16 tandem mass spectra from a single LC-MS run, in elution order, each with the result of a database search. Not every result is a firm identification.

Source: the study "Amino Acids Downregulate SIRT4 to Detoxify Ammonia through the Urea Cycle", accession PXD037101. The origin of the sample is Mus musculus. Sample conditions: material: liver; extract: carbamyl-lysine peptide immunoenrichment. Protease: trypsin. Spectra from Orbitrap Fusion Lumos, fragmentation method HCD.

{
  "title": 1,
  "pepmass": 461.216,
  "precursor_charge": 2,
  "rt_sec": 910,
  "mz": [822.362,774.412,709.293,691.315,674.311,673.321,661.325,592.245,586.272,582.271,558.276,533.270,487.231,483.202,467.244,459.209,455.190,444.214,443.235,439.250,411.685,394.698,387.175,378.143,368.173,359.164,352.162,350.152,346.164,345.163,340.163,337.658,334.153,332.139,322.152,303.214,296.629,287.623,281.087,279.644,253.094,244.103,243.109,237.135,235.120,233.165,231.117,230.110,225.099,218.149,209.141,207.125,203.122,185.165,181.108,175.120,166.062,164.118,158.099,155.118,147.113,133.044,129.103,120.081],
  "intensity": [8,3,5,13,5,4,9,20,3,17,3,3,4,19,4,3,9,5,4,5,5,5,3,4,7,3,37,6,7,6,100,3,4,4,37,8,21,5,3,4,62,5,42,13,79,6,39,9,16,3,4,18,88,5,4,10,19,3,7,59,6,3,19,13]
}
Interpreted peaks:
y2	243.11
y3	340.16
y4	455.19
y5	592.25
y5(2+)	296.63
y6	691.32
y6(2+)	346.16
y7	822.36
y7(2+)	411.69
b2	231.12
b4	467.24
b5	582.27
y2-H2O	225.10
y3-H2O	322.15
y5-H2O(2+)	287.62
b6-H2O	661.33
a2	203.12
a4	439.25
internal-PH-CO	207.13
internal-VH-CO	209.14
internal-PH	235.12
internal-VH	237.14
internal-HD	253.09
internal-VHD	352.16
internal-MVH	368.17
internal-MVHD	483.20
What it could be:
#1 VMVHDPHS (secure, 99%)
Modified residues: none
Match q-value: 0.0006
Precursor neutral mass: 920.417 Da
Order taken from the database: H7-S8

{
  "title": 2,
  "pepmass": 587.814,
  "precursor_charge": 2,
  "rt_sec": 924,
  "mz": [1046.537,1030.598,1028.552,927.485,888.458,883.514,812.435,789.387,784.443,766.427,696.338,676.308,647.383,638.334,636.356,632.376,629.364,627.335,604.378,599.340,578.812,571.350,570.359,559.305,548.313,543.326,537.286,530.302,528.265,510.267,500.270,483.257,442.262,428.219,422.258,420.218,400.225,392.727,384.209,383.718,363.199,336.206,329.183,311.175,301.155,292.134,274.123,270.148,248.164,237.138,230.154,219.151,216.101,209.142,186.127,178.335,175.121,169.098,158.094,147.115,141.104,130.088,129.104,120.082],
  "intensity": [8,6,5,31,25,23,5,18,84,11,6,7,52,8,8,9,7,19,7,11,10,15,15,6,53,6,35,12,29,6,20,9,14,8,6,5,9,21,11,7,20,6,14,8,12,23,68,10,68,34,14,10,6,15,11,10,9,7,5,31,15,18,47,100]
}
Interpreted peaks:
y1	147.12
y2	248.16
y4	548.31
y5	647.38
y6	784.44
y6(2+)	392.73
y7	883.51
y7(2+)	442.26
b3	292.13
b5	528.27
b6	627.34
b8	927.49
y1-H2O	129.10
y1-NH3	130.09
y2-H2O	230.15
y4-H2O	530.30
y6-H2O	766.43
y6-H2O(2+)	383.72
y6-NH3(2+)	384.21
b3-H2O	274.12
a5	500.27
a6	599.34
internal-VH-CO	209.14
internal-VH	237.14
internal-K[Carbamidomethyl]D	301.16
internal-VHV	336.21
internal-VK[Carbamidomethyl]D	400.23
internal-HVK[Carbamidomethyl]	422.26
internal-HVK[Carbamidomethyl]D	537.29
immonium F	120.08
What it could be:
#1 GSFVHVK[Carbamidomethyl]DTK (favoured, 70%)
Precursor neutral mass: 1173.613 Da

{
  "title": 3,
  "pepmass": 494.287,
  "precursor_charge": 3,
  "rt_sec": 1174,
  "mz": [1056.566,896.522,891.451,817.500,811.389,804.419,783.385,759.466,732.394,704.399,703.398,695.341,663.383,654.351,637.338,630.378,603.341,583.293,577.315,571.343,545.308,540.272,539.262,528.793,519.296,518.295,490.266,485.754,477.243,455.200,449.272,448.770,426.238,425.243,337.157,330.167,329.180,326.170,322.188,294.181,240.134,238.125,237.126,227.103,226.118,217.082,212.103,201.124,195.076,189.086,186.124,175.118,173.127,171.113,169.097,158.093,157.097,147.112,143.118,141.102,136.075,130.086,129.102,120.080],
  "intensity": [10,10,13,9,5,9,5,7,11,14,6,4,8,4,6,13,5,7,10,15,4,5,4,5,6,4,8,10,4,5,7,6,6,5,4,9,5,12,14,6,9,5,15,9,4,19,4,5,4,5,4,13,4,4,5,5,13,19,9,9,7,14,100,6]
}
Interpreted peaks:
y1	147.11
y6	759.47
y7	896.52
y7(2+)	448.77
b2	157.10
y1-NH3	130.09
y12-H2O(2+)	703.40
b3-H2O	226.12
a2	129.10
internal-SEI	330.17
What it could be:
#1 GVSEIVHEGKK[Carbamidomethyl]IK (outside chance, 20%)
#2 GVSEIVHEGK[Carbamidomethyl]KIK (outside chance, 20%)
Too few site-determining ions to place the modification firmly.
Precursor neutral mass: 1479.839 Da

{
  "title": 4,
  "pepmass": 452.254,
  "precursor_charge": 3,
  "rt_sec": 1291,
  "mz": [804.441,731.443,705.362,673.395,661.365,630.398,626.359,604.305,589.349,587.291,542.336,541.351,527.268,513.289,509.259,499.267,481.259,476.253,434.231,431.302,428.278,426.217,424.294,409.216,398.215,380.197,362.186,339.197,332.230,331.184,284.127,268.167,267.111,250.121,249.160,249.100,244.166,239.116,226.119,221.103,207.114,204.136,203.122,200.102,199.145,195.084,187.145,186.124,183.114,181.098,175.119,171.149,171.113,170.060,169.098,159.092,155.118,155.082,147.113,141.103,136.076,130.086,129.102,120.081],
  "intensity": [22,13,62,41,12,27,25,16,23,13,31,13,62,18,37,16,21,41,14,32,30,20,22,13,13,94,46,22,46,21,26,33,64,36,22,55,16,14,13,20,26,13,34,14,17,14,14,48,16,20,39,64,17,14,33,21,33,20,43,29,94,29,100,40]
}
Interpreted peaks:
y1	147.11
y2	332.23
y3	431.30
y5	630.40
y6	731.44
b2	267.11
b3	380.20
b4	527.27
y1-H2O	129.10
y1-NH3	130.09
y4-H2O	541.35
y4-NH3	542.34
b2-H2O	249.10
b3-H2O	362.19
b4-H2O	509.26
a2	239.12
a4	499.27
immonium F	120.08
What it could be:
#1 EHLFPTAQVK[Carbamidomethyl]K (favoured, 75%)
Precursor neutral mass: 1353.740 Da

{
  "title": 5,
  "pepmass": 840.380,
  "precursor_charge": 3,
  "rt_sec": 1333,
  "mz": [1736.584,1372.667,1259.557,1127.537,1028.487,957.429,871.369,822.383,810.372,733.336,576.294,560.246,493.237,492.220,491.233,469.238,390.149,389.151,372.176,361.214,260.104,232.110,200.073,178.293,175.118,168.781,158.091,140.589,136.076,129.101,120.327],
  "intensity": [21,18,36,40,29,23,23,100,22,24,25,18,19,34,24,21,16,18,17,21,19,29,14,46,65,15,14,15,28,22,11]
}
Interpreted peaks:
y1	175.12
y3	361.21
y6	733.34
y8	957.43
y9	1028.49
y10	1127.54
b2	260.10
b11	1259.56
y1-NH3	158.09
a2	232.11
What it could be:
#1 C[Carbamidomethyl]VSNHGPPC[Carbamidomethyl]HLMVASHNEESVR via the M+2 peak (probable, 90%)
Modified residues: carbamidomethylation on C1 and carbamidomethylation on C9
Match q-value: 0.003
Protein: Hydroxyproline dehydrogenase (Prodh2, Q8VCZ9)
Location: 345-366
Precursor neutral mass: 2518.118 Da (M+2 peak)
Order taken from the database: C1-V2, S3-L11, S15-H16, N17-E19, S20-V21

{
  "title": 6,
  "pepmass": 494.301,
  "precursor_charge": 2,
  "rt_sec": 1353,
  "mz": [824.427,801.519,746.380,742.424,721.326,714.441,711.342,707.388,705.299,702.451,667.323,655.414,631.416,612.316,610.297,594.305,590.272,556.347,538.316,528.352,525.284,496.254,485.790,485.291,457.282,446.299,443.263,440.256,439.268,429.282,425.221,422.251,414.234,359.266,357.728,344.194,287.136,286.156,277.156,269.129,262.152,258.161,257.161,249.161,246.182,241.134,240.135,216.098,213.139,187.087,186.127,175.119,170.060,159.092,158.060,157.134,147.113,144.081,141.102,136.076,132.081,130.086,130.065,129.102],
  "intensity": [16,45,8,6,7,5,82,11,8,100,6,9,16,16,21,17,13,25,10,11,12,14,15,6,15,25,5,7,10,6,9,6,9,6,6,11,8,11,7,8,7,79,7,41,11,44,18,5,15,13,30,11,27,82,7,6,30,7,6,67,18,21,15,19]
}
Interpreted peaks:
y1	147.11
y2	246.18
y3	359.27
y4	446.30
y5	631.42
y6	702.45
y7	801.52
b2	286.16
b6	742.42
y1-H2O	129.10
y1-NH3	130.09
b4-NH3	525.28
b5-NH3	612.32
a2	258.16
p-NH3(2+)	485.79
internal-AK[Carbamidomethyl]S	344.19
internal-VAK[Carbamidomethyl]S	443.26
internal-AK[Carbamidomethyl]SL	457.28
immonium W	159.09
What it could be:
#1 WVAK[Carbamidomethyl]SLVK (favoured, 75%)
Precursor neutral mass: 986.587 Da

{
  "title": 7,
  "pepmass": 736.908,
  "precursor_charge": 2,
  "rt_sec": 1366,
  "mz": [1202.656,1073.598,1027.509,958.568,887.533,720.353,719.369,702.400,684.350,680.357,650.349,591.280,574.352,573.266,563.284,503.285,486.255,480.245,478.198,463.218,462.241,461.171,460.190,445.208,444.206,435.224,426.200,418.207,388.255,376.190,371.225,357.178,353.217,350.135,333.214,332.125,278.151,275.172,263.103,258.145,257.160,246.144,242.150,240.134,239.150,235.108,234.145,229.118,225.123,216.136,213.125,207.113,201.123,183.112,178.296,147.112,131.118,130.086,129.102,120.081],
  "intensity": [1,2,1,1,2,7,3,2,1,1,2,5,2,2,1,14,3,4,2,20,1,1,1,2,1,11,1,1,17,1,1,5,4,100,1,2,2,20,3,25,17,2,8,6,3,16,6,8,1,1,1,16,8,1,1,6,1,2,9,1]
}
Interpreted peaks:
y1	147.11
y2	234.15
y3	333.21
y6	574.35
y8	887.53
y9	958.57
y10	1073.60
y13(2+)	680.36
b2	201.12
b10	1027.51
y1-H2O	129.10
y1-NH3	130.09
y2-H2O	216.14
b2-H2O	183.11
What it could be:
#1 ISAQDAK[Carbamidomethyl]QAGLVSK (uncertain, 40%)
Precursor neutral mass: 1471.801 Da

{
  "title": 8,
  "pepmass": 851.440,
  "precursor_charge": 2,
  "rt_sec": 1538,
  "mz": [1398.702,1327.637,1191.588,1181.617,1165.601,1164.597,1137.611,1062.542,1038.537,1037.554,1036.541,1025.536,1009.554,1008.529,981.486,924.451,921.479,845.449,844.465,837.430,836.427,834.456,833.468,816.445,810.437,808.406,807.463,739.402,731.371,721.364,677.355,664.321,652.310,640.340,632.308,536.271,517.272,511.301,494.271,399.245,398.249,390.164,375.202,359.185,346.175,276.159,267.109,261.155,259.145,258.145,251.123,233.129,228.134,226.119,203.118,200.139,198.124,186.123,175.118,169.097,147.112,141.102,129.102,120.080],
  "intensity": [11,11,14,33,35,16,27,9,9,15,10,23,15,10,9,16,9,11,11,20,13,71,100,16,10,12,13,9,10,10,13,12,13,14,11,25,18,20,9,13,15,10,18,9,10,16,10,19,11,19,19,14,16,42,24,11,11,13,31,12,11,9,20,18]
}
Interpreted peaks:
y1	147.11
y2	261.16
y4	511.30
y5	640.34
y6	739.40
y7	810.44
y9	1025.54
y11	1181.62
b6	677.36
b10	1062.54
b11	1191.59
b13(2+)	721.36
y1-H2O	129.10
y4-NH3	494.27
y8-NH3	921.48
y9-NH3	1008.53
y11-NH3	1164.60
a2	251.12
immonium F	120.08
What it could be:
#1 FMGK[Carbamidomethyl]GVSQAVEHINK (uncertain, 60%)
#2 [Carbamidomethyl]-FMGKGVSQAVEHINK (outside chance, 15%)
Too few site-determining ions to place the modification firmly.
Precursor neutral mass: 1700.865 Da

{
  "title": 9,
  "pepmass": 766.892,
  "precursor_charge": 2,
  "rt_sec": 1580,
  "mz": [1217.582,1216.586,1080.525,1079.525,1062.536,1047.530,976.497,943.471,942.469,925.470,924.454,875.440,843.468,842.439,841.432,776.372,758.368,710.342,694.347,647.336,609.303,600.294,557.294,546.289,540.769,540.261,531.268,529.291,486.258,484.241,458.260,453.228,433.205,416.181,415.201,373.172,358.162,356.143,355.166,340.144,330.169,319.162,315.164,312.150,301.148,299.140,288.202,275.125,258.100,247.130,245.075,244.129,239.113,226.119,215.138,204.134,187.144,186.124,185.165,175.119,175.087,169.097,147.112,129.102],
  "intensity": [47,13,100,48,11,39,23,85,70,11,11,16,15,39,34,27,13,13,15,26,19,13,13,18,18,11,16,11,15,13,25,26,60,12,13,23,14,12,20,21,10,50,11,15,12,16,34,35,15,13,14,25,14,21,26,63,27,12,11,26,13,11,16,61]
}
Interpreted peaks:
y1	147.11
y2	204.13
y3	319.16
y4	433.21
y5	546.29
y6	647.34
y7	776.37
y8	875.44
y9	976.50
y10	1047.53
b2	244.13
b3	373.17
b4	486.26
b5	557.29
y1-H2O	129.10
y2-H2O	186.12
y4-NH3	416.18
b2-H2O	226.12
b3-H2O	355.17
b3-NH3	356.14
b5-NH3	540.26
a4	458.26
internal-TVE	330.17
internal-DEI	358.16
What it could be:
#1 KDEIATVETINN[Deamidated]GK (secure, 99%)
Modified residues: deamidation on N12
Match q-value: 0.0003
Protein: 4-trimethylaminobutyraldehyde dehydrogenase (Aldh9a1, Q9JLJ2)
Location: 88-101
Precursor neutral mass: 1531.769 Da
Order taken from the database: K1-D2

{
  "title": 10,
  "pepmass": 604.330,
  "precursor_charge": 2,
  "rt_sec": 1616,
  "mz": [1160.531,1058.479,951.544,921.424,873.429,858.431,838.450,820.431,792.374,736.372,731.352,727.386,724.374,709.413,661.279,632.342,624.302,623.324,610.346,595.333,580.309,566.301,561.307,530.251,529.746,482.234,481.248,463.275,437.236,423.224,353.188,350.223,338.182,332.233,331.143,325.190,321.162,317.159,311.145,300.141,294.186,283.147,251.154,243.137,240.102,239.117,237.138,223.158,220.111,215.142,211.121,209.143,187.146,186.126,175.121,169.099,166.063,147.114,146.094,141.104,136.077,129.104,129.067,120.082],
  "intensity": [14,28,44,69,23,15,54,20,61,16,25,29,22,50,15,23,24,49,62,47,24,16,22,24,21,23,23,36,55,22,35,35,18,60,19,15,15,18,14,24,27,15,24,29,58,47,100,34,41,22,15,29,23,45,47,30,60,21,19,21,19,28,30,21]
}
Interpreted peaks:
y1	147.11
y2	332.23
y3	463.28
y4	610.35
y5	709.41
y7	951.54
y1-H2O	129.10
b2-H2O	239.12
b2-NH3	240.10
b3-NH3	353.19
b4-H2O	481.25
b4-NH3	482.23
b6-H2O	727.39
b7-H2O	858.43
p-H2O(2+)	595.33
immonium F	120.08
What it could be:
#1 QQLEVFMK[Carbamidomethyl]K (favoured, 75%)
Precursor neutral mass: 1206.645 Da

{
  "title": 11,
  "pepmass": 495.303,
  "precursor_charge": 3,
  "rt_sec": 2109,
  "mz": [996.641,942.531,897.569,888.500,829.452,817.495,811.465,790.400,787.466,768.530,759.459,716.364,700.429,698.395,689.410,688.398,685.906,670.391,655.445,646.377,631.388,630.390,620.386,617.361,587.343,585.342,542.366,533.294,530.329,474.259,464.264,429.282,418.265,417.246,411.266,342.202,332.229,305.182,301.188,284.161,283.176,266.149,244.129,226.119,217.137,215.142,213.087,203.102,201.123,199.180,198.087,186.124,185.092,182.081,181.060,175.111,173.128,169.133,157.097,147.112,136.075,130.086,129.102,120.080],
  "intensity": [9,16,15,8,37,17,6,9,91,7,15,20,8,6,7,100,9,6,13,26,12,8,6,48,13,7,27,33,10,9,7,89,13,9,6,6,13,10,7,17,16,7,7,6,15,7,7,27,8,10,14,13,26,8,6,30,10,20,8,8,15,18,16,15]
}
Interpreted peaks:
y1	147.11
y2	332.23
y3	429.28
y3(2+)	215.14
y4	542.37
y5	655.45
y6	768.53
y7	897.57
y8	996.64
y10(2+)	620.39
y11(2+)	685.91
b6	716.36
b7	829.45
b8	942.53
y1-H2O	129.10
y1-NH3	130.09
a2	217.14
internal-VEL	342.20
What it could be:
#1 LMDKVELLLPK[Carbamidomethyl]K (probable, 90%)
Modified residues: carbamidomethylation on K11
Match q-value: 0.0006
Protein: Mitochondrial pyruvate carrier 2 (Mpc2, Q9D023)
Location: 16-27
Precursor neutral mass: 1482.887 Da
Order taken from the database: D3-K4

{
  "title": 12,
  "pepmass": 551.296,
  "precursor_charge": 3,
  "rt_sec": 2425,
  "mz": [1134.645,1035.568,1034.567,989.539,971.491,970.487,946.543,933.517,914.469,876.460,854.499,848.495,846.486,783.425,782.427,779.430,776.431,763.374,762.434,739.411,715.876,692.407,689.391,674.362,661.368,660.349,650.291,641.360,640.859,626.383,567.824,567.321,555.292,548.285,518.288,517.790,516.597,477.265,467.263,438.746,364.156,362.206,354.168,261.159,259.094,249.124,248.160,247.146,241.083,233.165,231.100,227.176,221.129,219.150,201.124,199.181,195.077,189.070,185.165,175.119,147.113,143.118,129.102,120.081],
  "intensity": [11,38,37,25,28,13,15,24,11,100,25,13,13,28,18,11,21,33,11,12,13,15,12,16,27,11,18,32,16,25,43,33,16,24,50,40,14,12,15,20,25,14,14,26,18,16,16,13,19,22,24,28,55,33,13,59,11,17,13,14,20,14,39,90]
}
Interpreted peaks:
y1	147.11
y2	248.16
y3	362.21
y4	548.29
y5	661.37
y6	846.49
y7	933.52
y7(2+)	467.26
y8	1034.57
y8(2+)	517.79
y9(2+)	567.32
y10(2+)	640.86
b2	259.09
y1-H2O	129.10
b2-H2O	241.08
b3-H2O	354.17
a2	231.10
immonium F	120.08
y8(2+) iso1	518.29
y9(2+) iso1	567.82
y8 iso1	1035.57
What it could be:
#1 EELFVTSK[Carbamidomethyl]LWNTK (probable, 90%)
Modified residues: carbamidomethylation on K8
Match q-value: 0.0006
Precursor neutral mass: 1650.866 Da
Order taken from the database: none

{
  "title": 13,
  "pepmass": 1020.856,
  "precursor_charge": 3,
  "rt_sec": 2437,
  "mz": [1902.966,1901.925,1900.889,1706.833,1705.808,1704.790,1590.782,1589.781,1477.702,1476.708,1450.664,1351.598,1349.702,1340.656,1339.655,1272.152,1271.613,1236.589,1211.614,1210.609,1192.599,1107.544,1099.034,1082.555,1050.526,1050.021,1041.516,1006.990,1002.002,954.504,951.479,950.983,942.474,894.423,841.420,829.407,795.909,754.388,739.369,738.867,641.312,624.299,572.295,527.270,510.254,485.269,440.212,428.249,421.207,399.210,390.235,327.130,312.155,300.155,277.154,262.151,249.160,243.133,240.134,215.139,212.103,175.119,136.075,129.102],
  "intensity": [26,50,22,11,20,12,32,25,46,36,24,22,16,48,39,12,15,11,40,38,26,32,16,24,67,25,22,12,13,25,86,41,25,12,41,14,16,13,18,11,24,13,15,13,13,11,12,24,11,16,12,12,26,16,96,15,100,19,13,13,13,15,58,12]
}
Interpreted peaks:
y1	175.12
y2	262.15
y3	399.21
y4	527.27
y5	641.31
y6	754.39
y7	841.42
y8	954.50
y9	1082.56
y10	1211.61
y11	1340.66
y12	1477.70
y12(2+)	739.37
y13	1590.78
y13(2+)	795.91
y14	1705.81
y16	1901.93
y16(2+)	951.48
y17(2+)	1002.00
y18(2+)	1050.53
y19(2+)	1107.54
y21(2+)	1192.60
y23(2+)	1271.61
b2	277.15
b3	390.24
b22(2+)	1210.61
y5-H2O(2+)	312.16
y15-NH3(2+)	894.42
y16-H2O(2+)	942.47
y19-NH3(2+)	1099.03
b10-NH3	1041.52
a2	249.16
internal-NP	212.10
internal-LE-CO	215.14
internal-LE	243.13
internal-LEG	300.16
internal-LSLN	428.25
internal-PTPVD	510.25
immonium Y	136.08
What it could be:
#1 LYLEGTGINPTPVDLHEQ[Deamidated]QLSLNQHSR (probable, 85%)
#2 LYLEGTGINPTPVDLHEQQ[Deamidated]LSLNQHSR (outside chance, 10%)
Too few site-determining ions to place the modification firmly.
Modified residues: deamidation on Q18
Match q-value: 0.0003
Protein: NAD kinase 2, mitochondrial (Nadk2, Q8C5H8)
Location: 212-238
Precursor neutral mass: 3059.546 Da
Order taken from the database: L1-Y2, G5-T6, G7-I8, P12-V13

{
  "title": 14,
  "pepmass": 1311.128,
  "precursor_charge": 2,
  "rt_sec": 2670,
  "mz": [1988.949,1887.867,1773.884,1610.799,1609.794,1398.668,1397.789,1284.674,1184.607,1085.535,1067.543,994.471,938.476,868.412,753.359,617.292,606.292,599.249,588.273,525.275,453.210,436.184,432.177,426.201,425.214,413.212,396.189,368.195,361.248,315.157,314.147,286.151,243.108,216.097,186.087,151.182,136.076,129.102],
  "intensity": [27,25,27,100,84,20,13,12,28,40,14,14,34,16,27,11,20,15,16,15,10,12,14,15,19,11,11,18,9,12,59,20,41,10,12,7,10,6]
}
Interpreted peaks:
y5	606.29
y6	753.36
y10	1284.67
y13	1610.80
y14	1773.88
y15	1887.87
y16	1988.95
b3	243.11
b4	314.15
b5	413.21
y1-H2O	129.10
y5-H2O	588.27
b5-NH3	396.19
b6-NH3	453.21
a4	286.15
internal-AN	186.09
internal-TN	216.10
internal-PDNV	426.20
internal-GYTN	436.18
immonium Y	136.08
What it could be:
#1 GANAVGYTNYPDNVVFK[Carboxymethyl]FC[Carbamidomethyl]EVAK (outside chance, 35%)
Precursor neutral mass: 2620.241 Da

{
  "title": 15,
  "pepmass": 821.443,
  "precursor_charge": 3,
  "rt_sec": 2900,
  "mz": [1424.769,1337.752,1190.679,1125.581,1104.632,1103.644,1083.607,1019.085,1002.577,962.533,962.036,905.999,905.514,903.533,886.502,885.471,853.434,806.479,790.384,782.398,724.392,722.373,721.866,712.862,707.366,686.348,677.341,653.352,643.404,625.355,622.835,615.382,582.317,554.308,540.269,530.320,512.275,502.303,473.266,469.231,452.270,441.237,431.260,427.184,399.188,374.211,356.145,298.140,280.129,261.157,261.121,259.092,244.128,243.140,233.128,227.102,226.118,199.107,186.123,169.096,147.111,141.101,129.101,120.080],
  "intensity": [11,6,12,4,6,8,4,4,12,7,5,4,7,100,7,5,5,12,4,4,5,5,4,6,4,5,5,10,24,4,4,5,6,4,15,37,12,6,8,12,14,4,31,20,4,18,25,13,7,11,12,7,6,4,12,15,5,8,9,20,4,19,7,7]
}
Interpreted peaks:
y1	147.11
y2	261.16
y4	431.26
y7	806.48
y8	903.53
y8(2+)	452.27
y10	1103.64
y11	1190.68
y12	1337.75
y13	1424.77
y17(2+)	962.04
b2	169.10
b3	298.14
b4	427.18
b5	540.27
b6	653.35
b7	724.39
b8	853.43
b10	1125.58
y1-H2O	129.10
y2-NH3	244.13
y8-NH3	886.50
b3-H2O	280.13
b13-H2O(2+)	721.87
a2	141.10
a4	399.19
a5	512.28
a6	625.36
internal-PE-CO	199.11
internal-PE	227.10
internal-EE	259.09
internal-PEE	356.15
internal-PYI	374.21
internal-PEEI	469.23
internal-PEEIL	582.32
immonium F	120.08
b13-H2O(2+) iso1	722.37
y17(2+) iso1	962.53
What it could be:
#1 APEEILAEK[Carbamidomethyl]SFSTVPYIVGINK (probable, 90%)
Modified residues: carbamidomethylation on K9
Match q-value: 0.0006
Protein: Carboxylesterase 1D (Ces1d, Q8VCT4)
Location: 330-351
Precursor neutral mass: 2461.307 Da
Order taken from the database: A1-P2, T13-V14, Y16-V18, G19-I20

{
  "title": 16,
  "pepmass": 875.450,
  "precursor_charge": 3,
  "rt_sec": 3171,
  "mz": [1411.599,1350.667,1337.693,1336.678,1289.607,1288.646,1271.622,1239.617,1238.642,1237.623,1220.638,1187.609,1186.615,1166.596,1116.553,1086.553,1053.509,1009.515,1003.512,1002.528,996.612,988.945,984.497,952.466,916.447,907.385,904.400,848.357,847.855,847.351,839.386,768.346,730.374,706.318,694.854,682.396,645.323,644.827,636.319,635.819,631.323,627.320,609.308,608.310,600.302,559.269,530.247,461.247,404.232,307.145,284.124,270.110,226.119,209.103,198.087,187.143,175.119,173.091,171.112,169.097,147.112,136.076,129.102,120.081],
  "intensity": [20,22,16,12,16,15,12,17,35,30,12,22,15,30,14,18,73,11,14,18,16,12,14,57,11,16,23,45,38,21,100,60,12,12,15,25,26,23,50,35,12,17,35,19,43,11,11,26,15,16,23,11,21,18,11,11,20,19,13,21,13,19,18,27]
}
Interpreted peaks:
y1	175.12
y3	404.23
y4	461.25
y5	608.31
y6	768.35
y7	839.39
y8	952.47
y9	1053.51
y10	1166.60
y11	1237.62
y12	1336.68
b2	173.09
b5	530.25
b9	1002.53
b10	1116.55
b11(2+)	609.31
b12	1288.65
b12(2+)	644.83
b3-H2O	284.12
b9-H2O	984.50
b11-H2O(2+)	600.30
b12-NH3	1271.62
b12-H2O(2+)	635.82
b12-NH3(2+)	636.32
internal-AV	171.11
immonium F	120.08
y12 iso1	1337.69
What it could be:
#1 TAEEVK[Carbamidomethyl]STVNTAVALTLAC[Carbamidomethyl]FGTQR (favoured, 70%)
Precursor neutral mass: 2623.328 Da